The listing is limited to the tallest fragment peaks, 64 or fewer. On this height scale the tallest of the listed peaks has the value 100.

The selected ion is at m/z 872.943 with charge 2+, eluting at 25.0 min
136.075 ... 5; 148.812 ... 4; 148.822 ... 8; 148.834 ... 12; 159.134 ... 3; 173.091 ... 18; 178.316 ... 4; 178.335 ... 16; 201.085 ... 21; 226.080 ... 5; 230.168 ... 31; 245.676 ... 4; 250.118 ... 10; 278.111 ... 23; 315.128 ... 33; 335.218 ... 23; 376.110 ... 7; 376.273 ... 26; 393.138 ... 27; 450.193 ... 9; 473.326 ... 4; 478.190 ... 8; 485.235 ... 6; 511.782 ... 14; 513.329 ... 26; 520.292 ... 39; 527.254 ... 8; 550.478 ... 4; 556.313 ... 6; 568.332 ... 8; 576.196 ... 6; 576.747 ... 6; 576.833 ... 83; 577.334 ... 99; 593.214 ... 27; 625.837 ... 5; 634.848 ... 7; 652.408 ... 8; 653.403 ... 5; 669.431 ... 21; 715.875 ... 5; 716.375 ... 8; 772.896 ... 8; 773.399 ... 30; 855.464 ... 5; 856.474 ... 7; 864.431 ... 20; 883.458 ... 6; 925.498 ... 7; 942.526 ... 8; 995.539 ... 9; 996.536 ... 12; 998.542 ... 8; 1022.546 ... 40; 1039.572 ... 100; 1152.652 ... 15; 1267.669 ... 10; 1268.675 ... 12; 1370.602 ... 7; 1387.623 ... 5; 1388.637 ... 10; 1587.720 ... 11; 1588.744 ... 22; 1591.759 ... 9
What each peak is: y1 at 376.273 | y2 at 513.329 | y3 at 669.431 | y6 at 942.526 | y7 at 1039.572 | y7^2 at 520.292 | y8 at 1152.652 | y8^2 at 576.833 | y9 at 1267.669 | y10^2 at 715.875 | y11^2 at 772.896 | b2 at 201.085 | b3 at 315.128 | b4 at 478.190 | b5 at 593.214 | y3-17 at 652.408 | y6-17 at 925.498 | y7-17 at 1022.546 | y7-17^2 at 511.782 | y9-17^2 at 625.837 | b5-17 at 576.196 | a2 at 173.091 | a4 at 450.193 | precursor-17^2 at 864.431 | internal NY-28 at 250.118 | internal NY at 278.111 | internal NYD at 393.138 | internal PSADR at 527.254 | immonium Y at 136.075 | cleaved tag at 230.168 | y8^2+i at 577.334 | y9+i at 1268.675
Plausible peptides:
1. AENYDIPSADRHK[+229.1629] [firm, 99%]
Formula: C72[13C]4H118N21[15N]O25
Monoisotopic mass: 1743.8743 Da
Explained intensity: 73%
Protein match: Ubiquitin-like modifier-activating enzyme 1 (UBA1, P22314)
Location: 870-882
Species: Homo sapiens
Measured neutral mass: 1743.871 Da
Residues whose order the peaks leave open: A1-E2, S8-D10

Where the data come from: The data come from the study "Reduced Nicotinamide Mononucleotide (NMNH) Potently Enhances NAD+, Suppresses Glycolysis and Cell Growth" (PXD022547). The biological material was derived from Homo sapiens. Experimental condition: material: cultured cells. Proteins were cut into peptides with trypsin. Instrument: Orbitrap Fusion Lumos (fragmentation by HCD).